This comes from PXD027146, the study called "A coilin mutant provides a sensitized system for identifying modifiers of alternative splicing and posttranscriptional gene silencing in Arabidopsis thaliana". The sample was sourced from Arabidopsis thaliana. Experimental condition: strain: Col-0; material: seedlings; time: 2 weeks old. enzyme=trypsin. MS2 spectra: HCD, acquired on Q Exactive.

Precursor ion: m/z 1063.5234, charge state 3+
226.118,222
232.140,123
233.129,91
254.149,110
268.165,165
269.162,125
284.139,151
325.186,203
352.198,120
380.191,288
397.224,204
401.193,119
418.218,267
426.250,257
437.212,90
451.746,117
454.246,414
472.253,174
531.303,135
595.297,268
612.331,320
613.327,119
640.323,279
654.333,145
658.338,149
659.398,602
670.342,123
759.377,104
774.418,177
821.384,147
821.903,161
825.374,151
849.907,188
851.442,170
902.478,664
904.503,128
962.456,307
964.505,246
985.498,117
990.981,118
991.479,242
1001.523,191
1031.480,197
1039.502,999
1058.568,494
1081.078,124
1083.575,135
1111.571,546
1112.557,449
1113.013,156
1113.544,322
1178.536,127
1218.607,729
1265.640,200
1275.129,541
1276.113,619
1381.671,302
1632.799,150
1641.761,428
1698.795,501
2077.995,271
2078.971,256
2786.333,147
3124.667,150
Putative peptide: WPLGWPVGAFPGPQGPYYC(+57.02)GVGADKIWGR - 0.99
Modified residues: carbamidomethylation on C19; Bond coverage: 19 of 28; Precursor neutral mass: 3187.548 Da; Order not shown by the fragments: W1-P2, P6-A9, P13-Q14, P16-Y17, G20-V21, G22-A23, G28-R29
Assigned peaks: internal PQ at 226.118, y2 at 232.140, internal PVG at 254.149, internal PLG at 268.165, b2 at 284.139, internal PVGA at 325.186, internal PGPQ at 380.191, b3 at 397.224, y3-NH3 at 401.193, y3 at 418.218, a4 at 426.250, internal PGPQG at 437.212, y8^2+ at 451.746, b4 at 454.246, internal PVGAF at 472.253, y4 at 531.303, a5 at 612.331, b5 at 640.323, y5 at 659.398, y6 at 774.418, y14^2+ at 821.384, y15^2+ at 849.907, y8 at 902.478, y17^2+ at 962.456, b9 at 964.505, y18^2+ at 990.981, y18^2+ 13C at 991.479, y19^2+ at 1039.502, y10 at 1058.568, a10 at 1083.575, b10 at 1111.571, y20^2+ at 1113.013, y11 at 1218.607, b12 at 1265.640, y24^2+ at 1275.129, y12 at 1381.671, y14 at 1641.761, y15 at 1698.795, y19 at 2077.995